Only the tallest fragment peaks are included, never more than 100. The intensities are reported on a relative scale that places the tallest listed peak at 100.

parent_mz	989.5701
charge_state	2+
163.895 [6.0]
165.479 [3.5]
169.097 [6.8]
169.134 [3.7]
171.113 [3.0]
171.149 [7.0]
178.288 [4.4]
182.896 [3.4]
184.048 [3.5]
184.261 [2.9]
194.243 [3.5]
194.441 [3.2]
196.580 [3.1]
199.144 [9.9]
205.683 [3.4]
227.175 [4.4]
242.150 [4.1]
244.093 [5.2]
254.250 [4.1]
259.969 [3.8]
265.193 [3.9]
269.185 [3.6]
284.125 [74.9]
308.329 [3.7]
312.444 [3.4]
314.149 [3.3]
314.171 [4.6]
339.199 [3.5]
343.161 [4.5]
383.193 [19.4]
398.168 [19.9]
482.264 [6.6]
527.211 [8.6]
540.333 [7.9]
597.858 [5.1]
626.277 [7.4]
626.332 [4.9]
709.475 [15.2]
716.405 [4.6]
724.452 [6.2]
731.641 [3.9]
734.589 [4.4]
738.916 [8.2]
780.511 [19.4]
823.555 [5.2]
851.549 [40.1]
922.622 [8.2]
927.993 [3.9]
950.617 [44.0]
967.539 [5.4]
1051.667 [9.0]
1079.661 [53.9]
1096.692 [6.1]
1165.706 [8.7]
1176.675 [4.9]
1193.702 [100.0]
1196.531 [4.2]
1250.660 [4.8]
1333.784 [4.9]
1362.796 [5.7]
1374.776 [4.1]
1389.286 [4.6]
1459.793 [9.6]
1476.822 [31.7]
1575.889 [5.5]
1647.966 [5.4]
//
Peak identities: 169.097 internal PA, 171.113 internal AV, 171.149 internal VV-CO, 199.144 internal VV, 227.175 b2, 242.150 internal AAV, 244.093 internal EN, 284.125 internal PAD, 314.171 internal DVV, 343.161 internal VEN, 383.193 internal PADV, 398.168 internal NPAD, 482.264 internal PADVV, 540.333 b11^2, 709.475 b7, 738.916 b15^2, 780.511 b8, 823.555 a9, 851.549 b9, 922.622 a10, 950.617 b10, 1051.667 a11, 1079.661 b11, 1165.706 a12, 1176.675 b12-NH3, 1193.702 b12, 1459.793 b15-NH3, 1476.822 b15, 1575.889 b16
Best match: LLAARAIAAVENPADVVVVS
Probability: 90%
Mods: none
Formula: C88H152N24O27
Theoretical neutral mass: 1977.1259 Da
Mass error: -0.1 ppm
Share of listed intensity explained: 77%
Cleavages seen: 9 of 19
Species: Caenorhabditis elegans
Stretches of unproven order: A3-I7, P13-D15, V17-S20

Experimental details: Organism: Caenorhabditis elegans. Sample details: strain: syp-4::ha(ie29); gfp::cosa-1(meIs8); genotype: HA-tagged SYP-4, GFP-tagged COSA-1; material: meiotic nuclei from germline; time: young adult (48 hours after L1); medium: peptone-enriched nematode growth medium with E. coli OP50; treatment: bait: anti-HA antibody (SYP-4::HA); extract: anti-HA immunoprecipitation, in-gel digestion. The peptides result from digestion with chymotrypsin.